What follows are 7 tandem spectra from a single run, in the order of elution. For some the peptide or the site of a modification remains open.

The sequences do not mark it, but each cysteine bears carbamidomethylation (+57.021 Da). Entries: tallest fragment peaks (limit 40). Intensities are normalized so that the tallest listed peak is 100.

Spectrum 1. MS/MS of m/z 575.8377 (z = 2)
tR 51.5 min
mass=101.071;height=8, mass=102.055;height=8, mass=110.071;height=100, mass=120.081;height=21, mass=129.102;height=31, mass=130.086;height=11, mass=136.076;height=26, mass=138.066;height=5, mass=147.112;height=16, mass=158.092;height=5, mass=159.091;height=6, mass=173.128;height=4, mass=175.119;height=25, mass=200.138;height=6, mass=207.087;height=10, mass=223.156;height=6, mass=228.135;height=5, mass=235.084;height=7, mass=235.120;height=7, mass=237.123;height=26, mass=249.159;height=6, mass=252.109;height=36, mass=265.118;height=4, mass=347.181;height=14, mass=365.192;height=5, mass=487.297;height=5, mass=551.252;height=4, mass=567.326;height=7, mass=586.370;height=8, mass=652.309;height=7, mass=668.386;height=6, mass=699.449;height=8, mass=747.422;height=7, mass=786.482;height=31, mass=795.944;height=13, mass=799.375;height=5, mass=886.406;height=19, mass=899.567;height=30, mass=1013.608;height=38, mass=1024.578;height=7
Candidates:
1) HNISLVAQLR 99%
PTMs: none | Matched intensity: 57% | Cleavages seen: 7 of 9 | Species: Homo sapiens
Fragment ions:
ion	m/z
immonium Q	101.071
immonium H	110.071
y1-NH3	158.092
y1	175.119
internal NI-CO	200.138
internal NI	228.135
b2-NH3	235.084
b2	252.109
b3-H2O	347.181
b3	365.192
y4	487.297
p-NH3^2	567.326
y5	586.370
y6	699.449
y7	786.482
y8	899.567
y9	1013.608

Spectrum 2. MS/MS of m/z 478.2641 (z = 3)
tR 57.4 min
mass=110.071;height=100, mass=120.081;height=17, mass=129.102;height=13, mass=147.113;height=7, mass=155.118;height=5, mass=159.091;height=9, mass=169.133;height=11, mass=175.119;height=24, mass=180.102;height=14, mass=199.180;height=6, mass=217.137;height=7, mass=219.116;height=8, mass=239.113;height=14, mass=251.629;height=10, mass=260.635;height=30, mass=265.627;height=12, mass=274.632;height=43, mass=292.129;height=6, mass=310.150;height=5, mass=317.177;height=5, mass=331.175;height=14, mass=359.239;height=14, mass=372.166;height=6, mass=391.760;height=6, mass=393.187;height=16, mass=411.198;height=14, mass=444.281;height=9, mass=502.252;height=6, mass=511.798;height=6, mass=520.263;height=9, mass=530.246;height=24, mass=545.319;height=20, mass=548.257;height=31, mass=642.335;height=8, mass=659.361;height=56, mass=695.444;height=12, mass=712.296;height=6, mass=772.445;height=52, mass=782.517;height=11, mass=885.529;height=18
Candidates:
1) HTATHLLNWALR 99%
PTMs: none | Matched intensity: 72% | Cleavages seen: 9 of 11 | Species: Homo sapiens
Fragment ions:
ion	m/z
immonium H	110.071
immonium W	159.091
y1	175.119
b2	239.113
b5-H2O^2	265.627
b5^2	274.632
b3	310.150
b6^2	331.175
y3	359.239
internal NWA	372.166
b4-H2O	393.187
b4	411.198
y8^2	511.798
a5	520.263
b5-H2O	530.246
y4	545.319
b5	548.257
y5-NH3	642.335
y5	659.361
y6	772.445
y7	885.529

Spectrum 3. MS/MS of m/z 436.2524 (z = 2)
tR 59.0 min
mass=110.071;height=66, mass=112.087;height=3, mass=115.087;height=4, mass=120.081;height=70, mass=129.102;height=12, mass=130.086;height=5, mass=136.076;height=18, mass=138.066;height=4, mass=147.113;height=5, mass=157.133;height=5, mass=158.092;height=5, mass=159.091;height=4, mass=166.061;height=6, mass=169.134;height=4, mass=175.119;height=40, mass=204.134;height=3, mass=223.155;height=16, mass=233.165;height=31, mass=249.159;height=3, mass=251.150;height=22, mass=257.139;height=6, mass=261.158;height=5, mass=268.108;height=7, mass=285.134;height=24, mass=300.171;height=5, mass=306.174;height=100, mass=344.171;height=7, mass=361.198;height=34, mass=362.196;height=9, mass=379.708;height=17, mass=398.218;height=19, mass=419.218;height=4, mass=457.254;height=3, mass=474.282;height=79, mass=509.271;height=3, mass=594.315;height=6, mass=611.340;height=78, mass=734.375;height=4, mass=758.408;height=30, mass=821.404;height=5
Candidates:
1) FGRLHNK 55%
2) FLHRGNK 5%
Fragment ions (first sequence):
ion	m/z
immonium H	110.071
immonium R-NH3	112.087
immonium F	120.081
y1-H2O	129.102
y1-NH3	130.086
y1	147.113
internal LH-CO	223.155
internal LH	251.150
y2	261.158
b5^2	306.174
b3-NH3	344.171
b3	361.198
y3	398.218
b4-NH3	457.254
b4	474.282
b5-NH3	594.315
b5	611.340

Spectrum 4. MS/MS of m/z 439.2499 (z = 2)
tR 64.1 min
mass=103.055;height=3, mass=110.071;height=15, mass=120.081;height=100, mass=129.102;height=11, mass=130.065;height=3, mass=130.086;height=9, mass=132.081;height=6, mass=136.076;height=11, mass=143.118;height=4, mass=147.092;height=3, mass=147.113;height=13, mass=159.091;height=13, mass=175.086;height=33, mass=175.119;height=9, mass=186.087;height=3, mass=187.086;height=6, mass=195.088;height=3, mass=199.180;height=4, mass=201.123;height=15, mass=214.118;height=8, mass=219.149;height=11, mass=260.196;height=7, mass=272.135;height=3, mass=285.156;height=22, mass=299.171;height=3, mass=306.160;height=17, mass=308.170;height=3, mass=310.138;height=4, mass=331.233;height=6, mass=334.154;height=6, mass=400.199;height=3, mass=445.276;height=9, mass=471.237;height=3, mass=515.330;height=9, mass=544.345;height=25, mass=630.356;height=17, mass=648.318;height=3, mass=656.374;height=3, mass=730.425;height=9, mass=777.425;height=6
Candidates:
1) FWVNALK 99%
PTMs: none | Matched intensity: 61% | Cleavages seen: 6 of 6 | Species: Homo sapiens
Fragment ions:
ion	m/z
immonium F	120.081
y1-H2O	129.102
y1-NH3	130.086
y1	147.113
immonium W	159.091
internal NA	186.087
internal VN	214.118
y2	260.196
internal VNA	285.156
internal NAL	299.171
a2	306.160
y3	331.233
b2	334.154
internal WVN	400.199
y4	445.276
internal WVNA	471.237
y5	544.345
y6	730.425

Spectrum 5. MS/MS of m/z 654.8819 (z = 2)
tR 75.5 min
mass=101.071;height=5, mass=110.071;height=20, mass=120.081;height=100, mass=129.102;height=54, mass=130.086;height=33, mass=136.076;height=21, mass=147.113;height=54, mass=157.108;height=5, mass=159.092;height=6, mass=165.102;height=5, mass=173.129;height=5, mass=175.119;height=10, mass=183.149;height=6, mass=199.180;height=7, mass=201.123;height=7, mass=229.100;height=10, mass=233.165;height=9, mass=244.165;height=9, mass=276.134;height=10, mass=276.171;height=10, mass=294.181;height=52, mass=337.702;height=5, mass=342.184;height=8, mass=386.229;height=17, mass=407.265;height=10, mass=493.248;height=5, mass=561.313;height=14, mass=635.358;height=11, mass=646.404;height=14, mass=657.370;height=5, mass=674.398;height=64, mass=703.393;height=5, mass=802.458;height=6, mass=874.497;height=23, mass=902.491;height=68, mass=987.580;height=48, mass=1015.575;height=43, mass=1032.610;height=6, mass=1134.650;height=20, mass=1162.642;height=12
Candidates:
1) RQLYLPMLFK 99%
PTMs: none | Matched intensity: 85% | Cleavages seen: 6 of 9 | Species: Homo sapiens
Fragment ions:
ion	m/z
immonium Q	101.071
immonium F	120.081
y1-H2O	129.102
y1-NH3	130.086
immonium Y	136.076
y1	147.113
internal PM	229.100
y2-H2O	276.171
y2	294.181
b5^2	337.702
internal LPM	342.184
b6^2	386.229
y3	407.265
b4	561.313
y5	635.358
a5	646.404
b5-NH3	657.370
b5	674.398
a7	874.497
b7	902.491
a8	987.580
b8	1015.575
a9	1134.650
b9	1162.642

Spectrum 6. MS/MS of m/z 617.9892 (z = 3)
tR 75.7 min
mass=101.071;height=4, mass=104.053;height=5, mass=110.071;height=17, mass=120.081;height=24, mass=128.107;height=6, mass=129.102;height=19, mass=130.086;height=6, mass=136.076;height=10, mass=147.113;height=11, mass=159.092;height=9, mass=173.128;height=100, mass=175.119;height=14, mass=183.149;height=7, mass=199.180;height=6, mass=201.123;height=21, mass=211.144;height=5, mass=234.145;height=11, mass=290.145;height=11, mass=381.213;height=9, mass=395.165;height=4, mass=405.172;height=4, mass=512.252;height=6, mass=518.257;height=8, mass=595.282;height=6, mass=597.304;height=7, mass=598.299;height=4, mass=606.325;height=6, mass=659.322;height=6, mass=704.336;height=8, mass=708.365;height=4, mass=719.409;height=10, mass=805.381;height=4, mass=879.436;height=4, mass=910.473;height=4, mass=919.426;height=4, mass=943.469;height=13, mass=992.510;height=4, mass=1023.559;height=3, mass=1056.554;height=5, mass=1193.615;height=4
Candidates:
1) KGFTTAILTNTWLDDR 99%
PTMs: none | Matched intensity: 25% | Cleavages seen: 9 of 15 | Species: Homo sapiens
Fragment ions:
ion	m/z
immonium F	120.081
immonium W	159.092
y1	175.119
y2	290.145
y3	405.172
y4	518.257
b6	606.325
y5	704.336
b7	719.409
y6	805.381
y7	919.426
Another precursor seems to contribute: SITVEQHIGNIFMFSK [z=3] - y1 147.113, b2 201.123, y2 234.145, y3 381.213, y4 512.252, y5 659.322, y8 943.469, y9 1056.554, y10 1193.615

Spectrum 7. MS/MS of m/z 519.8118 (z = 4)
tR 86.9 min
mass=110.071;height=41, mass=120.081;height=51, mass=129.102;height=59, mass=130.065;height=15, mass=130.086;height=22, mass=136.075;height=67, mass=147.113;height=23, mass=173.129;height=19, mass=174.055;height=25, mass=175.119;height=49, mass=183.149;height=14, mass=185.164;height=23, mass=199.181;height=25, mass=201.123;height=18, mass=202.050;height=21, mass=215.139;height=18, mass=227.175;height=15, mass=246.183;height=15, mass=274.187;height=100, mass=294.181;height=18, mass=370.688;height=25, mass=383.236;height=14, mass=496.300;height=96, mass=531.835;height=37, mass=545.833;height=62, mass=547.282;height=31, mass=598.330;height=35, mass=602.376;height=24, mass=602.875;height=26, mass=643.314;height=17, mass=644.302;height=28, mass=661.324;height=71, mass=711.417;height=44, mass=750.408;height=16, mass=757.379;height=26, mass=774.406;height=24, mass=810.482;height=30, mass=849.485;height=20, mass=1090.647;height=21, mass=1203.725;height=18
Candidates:
1) KISAIHILDVLVLNGTDVR 90%
PTMs: none | Matched intensity: 52% | Cleavages seen: 8 of 18 | Species: Homo sapiens
Fragment ions:
ion	m/z
immonium H	110.071
internal IS-CO	173.129
y1	175.119
internal IL-CO	199.181
internal IS	201.123
internal IL	227.175
y2	274.187
b9^2	496.300
b10^2	545.833
y5	547.282
b11^2	602.376
b11^2 iso1	602.875
y6-H2O	643.314
y6-NH3	644.302
y6	661.324
y7-NH3	757.379
y7	774.406

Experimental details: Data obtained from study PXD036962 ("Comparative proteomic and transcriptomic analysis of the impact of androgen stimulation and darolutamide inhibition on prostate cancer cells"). Taxonomy: Homo sapiens. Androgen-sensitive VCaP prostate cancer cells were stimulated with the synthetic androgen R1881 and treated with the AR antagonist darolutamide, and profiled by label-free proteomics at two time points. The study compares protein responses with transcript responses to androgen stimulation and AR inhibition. Experimental condition: strain: VCaP; material: prostate cancer cell line. The proteins underwent trypsin digestion. The spectra come from Q Exactive Plus, and fragmentation was by HCD.